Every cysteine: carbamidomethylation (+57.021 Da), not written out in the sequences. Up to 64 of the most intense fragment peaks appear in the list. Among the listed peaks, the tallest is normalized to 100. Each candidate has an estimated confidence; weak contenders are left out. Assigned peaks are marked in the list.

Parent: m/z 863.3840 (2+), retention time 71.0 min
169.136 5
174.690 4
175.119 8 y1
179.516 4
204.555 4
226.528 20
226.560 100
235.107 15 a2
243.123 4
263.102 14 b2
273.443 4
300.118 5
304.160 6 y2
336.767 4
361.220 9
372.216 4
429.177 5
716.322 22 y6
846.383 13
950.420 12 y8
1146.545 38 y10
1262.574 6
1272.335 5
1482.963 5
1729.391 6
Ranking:
1. DFTTDPVSFPADEER - 90%
Modifications: none; Calculated mass: 1724.7530 Da; Mass error: +0.3 ppm; Share of listed intensity explained: 36%; Backbone bonds with an ion: 6 of 14; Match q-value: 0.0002; Protein: Uncharacterized protein (FOMPIDRAFT_1034256, S8FWT1); Stretches of unproven order: D1-F2, T3-D5, P6-V7, S8-F9, P10-E13

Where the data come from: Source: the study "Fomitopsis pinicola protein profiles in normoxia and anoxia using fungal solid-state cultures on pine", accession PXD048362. Sample: Fomitopsis pinicola. Digestion: trypsin. These spectra were measured on Orbitrap Exploris 480.